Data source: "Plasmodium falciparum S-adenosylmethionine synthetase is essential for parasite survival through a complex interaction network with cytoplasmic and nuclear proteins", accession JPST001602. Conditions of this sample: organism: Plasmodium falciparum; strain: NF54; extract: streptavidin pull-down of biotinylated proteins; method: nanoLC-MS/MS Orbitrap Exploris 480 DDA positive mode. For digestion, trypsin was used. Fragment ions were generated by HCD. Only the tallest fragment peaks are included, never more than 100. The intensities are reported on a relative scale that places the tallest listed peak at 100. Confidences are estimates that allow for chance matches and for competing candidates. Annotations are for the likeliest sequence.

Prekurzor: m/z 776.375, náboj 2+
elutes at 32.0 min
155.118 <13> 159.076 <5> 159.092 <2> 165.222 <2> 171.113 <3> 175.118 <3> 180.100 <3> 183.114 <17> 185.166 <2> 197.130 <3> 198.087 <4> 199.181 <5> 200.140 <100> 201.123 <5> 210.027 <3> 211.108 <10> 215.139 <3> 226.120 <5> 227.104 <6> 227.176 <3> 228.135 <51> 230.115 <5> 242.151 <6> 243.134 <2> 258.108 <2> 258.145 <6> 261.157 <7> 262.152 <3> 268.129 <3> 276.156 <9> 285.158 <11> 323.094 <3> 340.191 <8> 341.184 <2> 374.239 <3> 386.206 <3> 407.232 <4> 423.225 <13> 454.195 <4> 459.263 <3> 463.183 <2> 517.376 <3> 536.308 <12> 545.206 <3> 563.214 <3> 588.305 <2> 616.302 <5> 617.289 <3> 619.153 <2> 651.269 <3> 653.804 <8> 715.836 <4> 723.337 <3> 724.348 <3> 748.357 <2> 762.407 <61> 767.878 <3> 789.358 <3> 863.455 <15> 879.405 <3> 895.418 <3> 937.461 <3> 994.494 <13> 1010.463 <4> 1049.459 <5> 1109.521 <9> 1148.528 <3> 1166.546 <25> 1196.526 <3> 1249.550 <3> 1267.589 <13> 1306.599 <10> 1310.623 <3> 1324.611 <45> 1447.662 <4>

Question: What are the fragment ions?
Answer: 276.156 -> y2; 423.225 -> y3; 536.308 -> y4; 762.407 -> y6; 863.455 -> y7; 994.494 -> y8; 1109.521 -> y9; 1166.546 -> y10; 1267.589 -> y11; 1324.611 -> y12; 228.135 -> b2; 285.158 -> b3; 386.206 -> b4; 258.145 -> y2-18; 1148.528 -> y10-18; 1306.599 -> y12-18; 653.804 -> y12-18^2; 211.108 -> b2-17; 268.129 -> b3-17; 200.140 -> a2; 159.076 -> internal-GT; 171.113 -> internal-LG; 215.139 -> internal-EL-28; 227.104 -> internal-PE; 243.134 -> internal-EL; 340.191 -> internal-PEL; 616.302 -> internal-PELFE

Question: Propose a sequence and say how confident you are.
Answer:
* NLGTGDMTPELFEK (0.99)

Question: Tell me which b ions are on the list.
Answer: b2, b3 and b4.

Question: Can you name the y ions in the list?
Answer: y2, y3, y4, y6, y7, y8, y9, y10, y11 and y12.